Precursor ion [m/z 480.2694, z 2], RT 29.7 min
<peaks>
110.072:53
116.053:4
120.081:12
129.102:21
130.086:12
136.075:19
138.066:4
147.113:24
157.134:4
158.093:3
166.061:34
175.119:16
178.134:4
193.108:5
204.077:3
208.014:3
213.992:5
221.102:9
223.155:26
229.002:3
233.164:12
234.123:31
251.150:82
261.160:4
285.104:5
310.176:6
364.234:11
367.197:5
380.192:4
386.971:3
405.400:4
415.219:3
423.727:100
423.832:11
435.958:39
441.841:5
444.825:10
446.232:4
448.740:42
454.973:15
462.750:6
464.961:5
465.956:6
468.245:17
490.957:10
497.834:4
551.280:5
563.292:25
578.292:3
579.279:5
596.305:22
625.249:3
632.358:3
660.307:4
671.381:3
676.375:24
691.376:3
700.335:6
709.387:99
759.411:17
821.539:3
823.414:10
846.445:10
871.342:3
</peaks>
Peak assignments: 147.113 y1, 310.176 y2, 367.197 y3, 468.245 y4, 596.305 y5, 709.387 y6, 846.445 y7, 423.727 y7++, 251.150 b2, 364.234 b3, 129.102 y1-H2O, 130.086 y1-NH3, 578.292 y5-H2O, 579.279 y5-NH3, 691.376 y6-H2O, 223.155 a2, 110.072 H immonium, 136.075 Y immonium
Possible identities:
1. LHLQTGYK, probability 0.99
Modified residues: none | Share of listed intensity explained: 54% | Cleavages seen: 7 of 7 | Protein's organism: Homo sapiens | Precursor neutral mass: 958.524 Da | Residues the ladder does not order: none

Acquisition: This one is from Homo sapiens. Which fragmentation method? HCD.